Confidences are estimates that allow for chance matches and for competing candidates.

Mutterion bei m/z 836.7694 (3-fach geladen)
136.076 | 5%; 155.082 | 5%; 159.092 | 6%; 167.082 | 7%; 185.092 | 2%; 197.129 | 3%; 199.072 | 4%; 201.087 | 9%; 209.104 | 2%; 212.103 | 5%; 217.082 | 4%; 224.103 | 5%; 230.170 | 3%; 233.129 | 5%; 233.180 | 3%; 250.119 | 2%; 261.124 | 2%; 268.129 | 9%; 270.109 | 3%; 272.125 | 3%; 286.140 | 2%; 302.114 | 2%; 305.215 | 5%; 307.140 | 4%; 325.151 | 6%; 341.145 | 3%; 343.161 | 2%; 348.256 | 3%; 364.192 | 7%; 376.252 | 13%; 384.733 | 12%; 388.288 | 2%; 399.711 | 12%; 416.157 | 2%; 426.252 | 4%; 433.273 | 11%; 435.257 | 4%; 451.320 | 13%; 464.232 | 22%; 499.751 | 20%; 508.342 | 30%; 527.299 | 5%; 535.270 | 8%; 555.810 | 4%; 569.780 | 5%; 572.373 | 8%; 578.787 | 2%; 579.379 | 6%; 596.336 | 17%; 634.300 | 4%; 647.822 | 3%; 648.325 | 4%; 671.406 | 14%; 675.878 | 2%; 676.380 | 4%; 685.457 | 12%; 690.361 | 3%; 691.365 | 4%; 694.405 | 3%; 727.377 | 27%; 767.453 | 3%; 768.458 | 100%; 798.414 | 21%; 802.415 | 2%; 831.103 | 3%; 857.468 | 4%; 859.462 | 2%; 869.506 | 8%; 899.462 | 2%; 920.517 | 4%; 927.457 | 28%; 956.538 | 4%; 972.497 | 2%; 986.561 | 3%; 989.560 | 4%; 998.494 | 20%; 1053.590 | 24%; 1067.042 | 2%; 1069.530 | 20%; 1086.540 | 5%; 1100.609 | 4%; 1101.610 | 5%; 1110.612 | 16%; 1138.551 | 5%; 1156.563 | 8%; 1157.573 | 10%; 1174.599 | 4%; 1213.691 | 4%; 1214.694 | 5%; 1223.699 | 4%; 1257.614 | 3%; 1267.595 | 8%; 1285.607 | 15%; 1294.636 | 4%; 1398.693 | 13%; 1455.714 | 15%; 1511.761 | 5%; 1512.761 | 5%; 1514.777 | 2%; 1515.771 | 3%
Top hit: [TMTpro]-QYMAEAASELGPSTPYGK[TMTpro] (0.99)
Modifications: a TMTpro tag on the N-terminus and a TMTpro tag on K18 | Theoretical neutral mass: 2507.2863 Da | Mass error: +0.0 ppm | Intensity explained: 66% | Backbone bonds with an ion: 17 of 17 | Organism: Mus musculus | Peptide ends: one end was not made by the enzyme | Order taken from the database: none
Fragment annotation:
immonium Y: 136.076
int. GP: 155.082
int. PS-H2O: 167.082
int. PS: 185.092
int. SE-H2O: 199.072
int. AE: 201.087
int. SE: 217.082
int. PY-CO: 233.129
int. PY: 261.124
int. PST-H2O: 268.129
int. AEA: 272.125
int. PST: 286.140
tag ion: 305.215
int. AEAA: 343.161
y4^2: 384.733
y5-H2O^2: 426.252
b1: 433.273
y5^2: 435.257
y1: 451.320
y2: 508.342
y7^2: 527.299
y8^2: 555.810
b2: 596.336
y3: 671.406
b3: 727.377
y4: 768.458
b4: 798.414
y5: 869.506
a5: 899.462
b5: 927.457
y6: 956.538
b6: 998.494
y7: 1053.590
b7: 1069.530
y8: 1110.612
b8-H2O: 1138.551
b8: 1156.563
b8+i: 1157.573
y9: 1223.699
a9: 1257.614
b9-H2O: 1267.595
b9: 1285.607
b10: 1398.693
b11: 1455.714

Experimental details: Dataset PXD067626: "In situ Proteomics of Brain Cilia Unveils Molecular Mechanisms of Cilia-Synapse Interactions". Material from Mus musculus was analysed. The sample: extract: streptavidin-enriched biotinylated proteins; fraction: fraction 5. Enzyme: trypsin. Fragmentation was carried out by HCD.